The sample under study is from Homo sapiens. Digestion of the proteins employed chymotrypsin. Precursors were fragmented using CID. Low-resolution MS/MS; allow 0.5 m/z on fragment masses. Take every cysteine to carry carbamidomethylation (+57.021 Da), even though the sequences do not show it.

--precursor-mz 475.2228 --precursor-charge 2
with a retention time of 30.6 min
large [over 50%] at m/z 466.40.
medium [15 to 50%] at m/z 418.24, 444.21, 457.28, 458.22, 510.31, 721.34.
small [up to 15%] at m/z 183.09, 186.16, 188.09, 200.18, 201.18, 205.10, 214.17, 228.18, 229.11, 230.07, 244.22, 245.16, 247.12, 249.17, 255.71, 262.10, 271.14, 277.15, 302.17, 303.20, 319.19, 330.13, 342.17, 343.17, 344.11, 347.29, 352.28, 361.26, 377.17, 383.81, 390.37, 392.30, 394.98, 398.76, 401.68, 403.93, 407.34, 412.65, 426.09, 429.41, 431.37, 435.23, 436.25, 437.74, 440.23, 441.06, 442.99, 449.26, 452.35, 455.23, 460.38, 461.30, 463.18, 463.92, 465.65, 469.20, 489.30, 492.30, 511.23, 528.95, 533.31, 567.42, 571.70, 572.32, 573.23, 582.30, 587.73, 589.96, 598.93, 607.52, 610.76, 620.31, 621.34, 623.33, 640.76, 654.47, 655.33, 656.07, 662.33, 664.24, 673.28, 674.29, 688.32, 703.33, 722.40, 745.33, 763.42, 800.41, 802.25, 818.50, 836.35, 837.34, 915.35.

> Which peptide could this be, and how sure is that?
LDTSRDGW, near certain, 99%

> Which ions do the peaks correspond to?
205.10 (y1), 262.10 (y2), 533.31 (y4), 620.31 (y5), 721.34 (y6), 836.35 (y7), 229.11 (b2), 330.13 (b3), 573.23 (b5), 688.32 (b6), 745.33 (b7), 703.33 (y6-H2O), 201.18 (a2), 466.40 (prec-H2O++), 722.40 (y6 isotope), 837.34 (y7 isotope)

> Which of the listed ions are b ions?
b2, b3, b5, b6 and b7.

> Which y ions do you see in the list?
y1, y2, y4, y5, y6 and y7.